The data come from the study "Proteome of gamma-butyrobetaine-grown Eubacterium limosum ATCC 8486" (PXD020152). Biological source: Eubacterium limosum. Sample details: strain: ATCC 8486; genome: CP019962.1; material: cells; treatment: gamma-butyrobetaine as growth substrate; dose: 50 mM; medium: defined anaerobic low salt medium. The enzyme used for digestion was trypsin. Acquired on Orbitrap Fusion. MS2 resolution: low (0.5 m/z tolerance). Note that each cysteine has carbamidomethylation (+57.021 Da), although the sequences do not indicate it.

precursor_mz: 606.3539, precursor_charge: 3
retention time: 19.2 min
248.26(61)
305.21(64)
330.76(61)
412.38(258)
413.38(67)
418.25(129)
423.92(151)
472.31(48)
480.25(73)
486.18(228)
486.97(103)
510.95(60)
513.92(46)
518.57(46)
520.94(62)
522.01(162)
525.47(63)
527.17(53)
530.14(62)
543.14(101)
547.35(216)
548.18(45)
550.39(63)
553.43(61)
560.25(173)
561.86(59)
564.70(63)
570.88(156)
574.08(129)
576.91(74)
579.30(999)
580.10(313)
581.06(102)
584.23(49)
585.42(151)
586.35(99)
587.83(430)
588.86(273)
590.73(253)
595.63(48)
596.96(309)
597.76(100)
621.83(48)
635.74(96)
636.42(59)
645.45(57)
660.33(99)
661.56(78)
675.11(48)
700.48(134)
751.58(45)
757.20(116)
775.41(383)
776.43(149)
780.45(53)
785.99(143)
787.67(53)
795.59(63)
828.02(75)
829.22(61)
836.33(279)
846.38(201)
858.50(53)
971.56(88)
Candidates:
- KIGITPTFLADIELGTK | 0.99
Calculated mass: 1816.0346 Da
Precursor mass error: +2.9 ppm
Intensity explained: 45%
Backbone bonds with an ion: 8 of 16
Measured neutral mass: 1816.040 Da
Fragment matches:
305.21 → y3
418.25 → y4
547.35 → y5
660.33 → y6
330.76 → y6^2+
775.41 → y7
846.38 → y8
423.92 → y8^2+
480.25 → y9^2+
412.38 → b4
858.50 → b8
971.56 → b9
486.18 → b9^2+
522.01 → b10^2+
579.30 → b11^2+
635.74 → b12^2+
700.48 → b13^2+
757.20 → b14^2+
413.38 → b4 13C
548.18 → y5 13C
776.43 → y7 13C